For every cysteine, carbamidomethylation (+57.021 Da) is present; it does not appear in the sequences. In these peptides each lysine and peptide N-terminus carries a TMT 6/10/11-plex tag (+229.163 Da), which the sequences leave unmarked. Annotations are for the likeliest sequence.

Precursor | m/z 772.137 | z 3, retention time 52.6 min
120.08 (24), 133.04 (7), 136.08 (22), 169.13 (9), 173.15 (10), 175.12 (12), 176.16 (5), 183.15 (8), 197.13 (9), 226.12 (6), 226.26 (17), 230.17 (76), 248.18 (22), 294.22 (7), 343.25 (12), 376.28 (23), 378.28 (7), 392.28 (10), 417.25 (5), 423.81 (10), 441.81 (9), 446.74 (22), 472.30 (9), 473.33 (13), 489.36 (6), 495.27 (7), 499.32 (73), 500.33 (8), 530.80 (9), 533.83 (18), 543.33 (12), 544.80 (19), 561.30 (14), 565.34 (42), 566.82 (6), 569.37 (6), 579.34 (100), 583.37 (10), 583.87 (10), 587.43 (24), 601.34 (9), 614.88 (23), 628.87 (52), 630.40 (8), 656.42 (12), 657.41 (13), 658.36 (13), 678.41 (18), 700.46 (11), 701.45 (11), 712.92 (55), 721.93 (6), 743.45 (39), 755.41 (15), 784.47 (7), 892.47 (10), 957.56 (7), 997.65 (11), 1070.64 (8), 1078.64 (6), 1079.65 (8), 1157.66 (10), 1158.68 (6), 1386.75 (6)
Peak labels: 376.28 y1 +K, 489.36 y2 +L, 423.81 y3++ +K, 343.25 b1 +L, 472.30 b2 +E, 543.33 b3 +A, 656.42 b4 +L, 784.47 b5 +Q, 657.41 y7-H2O++, 230.17 whole tag
Likeliest peptide: LEALQQAQEIDKLK (90%)
Chemical formula: C95[13C]12H183N22[15N]3O30
Monoisotopic mass: 2313.3876 Da
Intensity explained: 17%
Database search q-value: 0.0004
Protein: Ribosome quality control complex subunit NEMF (NEMF, O60524)
Protein positions: 334-347
Taxon: Homo sapiens

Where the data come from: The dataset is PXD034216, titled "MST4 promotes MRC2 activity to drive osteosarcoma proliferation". The sample was prepared from Homo sapiens. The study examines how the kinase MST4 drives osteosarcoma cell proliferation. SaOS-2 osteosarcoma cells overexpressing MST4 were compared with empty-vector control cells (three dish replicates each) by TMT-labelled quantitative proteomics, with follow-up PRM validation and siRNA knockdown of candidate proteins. Recorded for this sample: strain: SaOS-2; material: osteosarcoma cells; tmt mix: MST4 overexpression and empty vector control, three replicates each. The proteins were cleaved with trypsin. Mass spectrometer Orbitrap Fusion, fragmentation HCD.